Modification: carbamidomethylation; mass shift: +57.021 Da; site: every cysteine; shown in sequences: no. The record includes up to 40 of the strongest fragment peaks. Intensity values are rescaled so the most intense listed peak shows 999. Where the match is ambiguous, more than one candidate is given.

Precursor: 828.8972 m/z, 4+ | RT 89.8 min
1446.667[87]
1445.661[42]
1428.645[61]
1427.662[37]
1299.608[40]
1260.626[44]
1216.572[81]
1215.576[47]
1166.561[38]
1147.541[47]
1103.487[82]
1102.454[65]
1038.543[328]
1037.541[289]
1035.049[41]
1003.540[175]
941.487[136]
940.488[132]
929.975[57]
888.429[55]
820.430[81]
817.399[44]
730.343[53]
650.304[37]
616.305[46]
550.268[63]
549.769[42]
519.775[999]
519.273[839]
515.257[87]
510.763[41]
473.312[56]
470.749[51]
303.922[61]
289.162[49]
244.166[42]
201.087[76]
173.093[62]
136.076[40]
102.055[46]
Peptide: VSDSCNNGNLINWQALNYEDNGYVVTKPK
Confidence in the match: 60%
Annotated peaks:
mz,ion
244.166,y2
473.312,y4
820.430,y14 2+
102.055,imm(E)
136.076,imm(Y)

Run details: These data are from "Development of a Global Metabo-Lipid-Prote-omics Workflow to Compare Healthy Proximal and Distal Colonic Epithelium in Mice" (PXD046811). Sample from Mus musculus. The sample: genotype: wild type; health: healthy. The protease used was trypsin. MS2 spectra: HCD, acquired on Q Exactive HF-X.